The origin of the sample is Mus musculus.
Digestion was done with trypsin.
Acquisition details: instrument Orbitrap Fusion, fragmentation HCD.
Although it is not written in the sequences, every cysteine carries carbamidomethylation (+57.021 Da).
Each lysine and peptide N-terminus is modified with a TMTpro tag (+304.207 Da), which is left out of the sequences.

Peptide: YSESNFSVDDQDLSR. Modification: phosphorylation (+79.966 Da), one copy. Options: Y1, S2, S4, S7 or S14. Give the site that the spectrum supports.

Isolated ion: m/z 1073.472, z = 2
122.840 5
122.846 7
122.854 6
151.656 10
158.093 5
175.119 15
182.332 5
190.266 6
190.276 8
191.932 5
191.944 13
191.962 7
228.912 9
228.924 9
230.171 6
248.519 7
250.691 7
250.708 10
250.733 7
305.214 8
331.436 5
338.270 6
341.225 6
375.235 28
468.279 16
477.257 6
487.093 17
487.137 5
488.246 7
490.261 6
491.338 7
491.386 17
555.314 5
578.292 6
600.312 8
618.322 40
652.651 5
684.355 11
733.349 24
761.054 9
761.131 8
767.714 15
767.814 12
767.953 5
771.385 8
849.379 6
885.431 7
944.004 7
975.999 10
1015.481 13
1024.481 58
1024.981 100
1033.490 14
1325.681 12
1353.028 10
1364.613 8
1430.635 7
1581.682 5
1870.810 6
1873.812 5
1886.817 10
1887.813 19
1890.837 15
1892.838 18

The ions b4 at 771.385 and b5 at 885.431 fit S7 and not S4. Modification at S7 explains b3 at 684.355, b4 at 771.385 and b5 at 885.431; modification at S2 does not. b1 at 468.279, b3 at 684.355 and b4 at 771.385 can be matched with the modification on S7, but not with it on Y1. So it is S7: YSESNFS(ph)VDDQDLSR.

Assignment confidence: 99%
Annotated peaks:
y1-NH3	158.093
y1	175.119
cleaved tag	305.214
y3	375.235
b1	468.279
y4	490.261
b2	555.314
y5-H2O	600.312
y5	618.322
b3	684.355
y6	733.349
b4	771.385
b5	885.431
b6-NH3	1015.481
p-H3PO4++	1024.481
p-H3PO4++ 13C	1024.981
y12-H3PO4	1364.613
b10-H3PO4	1430.635